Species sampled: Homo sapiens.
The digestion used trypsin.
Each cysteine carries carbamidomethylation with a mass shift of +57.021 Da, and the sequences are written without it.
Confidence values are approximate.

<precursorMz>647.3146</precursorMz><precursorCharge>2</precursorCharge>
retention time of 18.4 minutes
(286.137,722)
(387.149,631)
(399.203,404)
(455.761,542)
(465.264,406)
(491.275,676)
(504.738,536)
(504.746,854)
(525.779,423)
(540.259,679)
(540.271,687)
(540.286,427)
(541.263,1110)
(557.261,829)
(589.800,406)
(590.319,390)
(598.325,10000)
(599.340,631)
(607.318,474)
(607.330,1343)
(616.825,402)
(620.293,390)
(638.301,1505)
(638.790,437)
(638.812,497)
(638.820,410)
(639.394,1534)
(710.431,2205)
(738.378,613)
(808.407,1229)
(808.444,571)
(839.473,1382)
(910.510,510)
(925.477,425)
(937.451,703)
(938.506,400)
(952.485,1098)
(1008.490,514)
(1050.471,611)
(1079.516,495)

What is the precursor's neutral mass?
1292.615 Da, from (m/z − 1.00728) × 2.

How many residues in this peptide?
Residue count: 12.

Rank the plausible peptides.
1. DVAAEAVARS[Phospho]PK	99%

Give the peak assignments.
y5 (638.301); y7 (808.407); y8 (937.451); y9 (1008.490); y9^2+ (504.746); y10 (1079.516); y10^2+ (540.271); y11^2+ (589.800); b3 (286.137); b6 (557.261); b10 (1050.471); y5-H2O (620.293); y6-H3PO4 (639.394); y7-H3PO4 (710.431); y8-H3PO4 (839.473); y9-H3PO4 (910.510); y9-H3PO4^2+ (455.761); y10-H3PO4^2+ (491.275); b10-H3PO4 (952.485); p-H3PO4^2+ (598.325); p-NH3^2+ (638.790)

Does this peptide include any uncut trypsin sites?
The peptide has 1, after R9.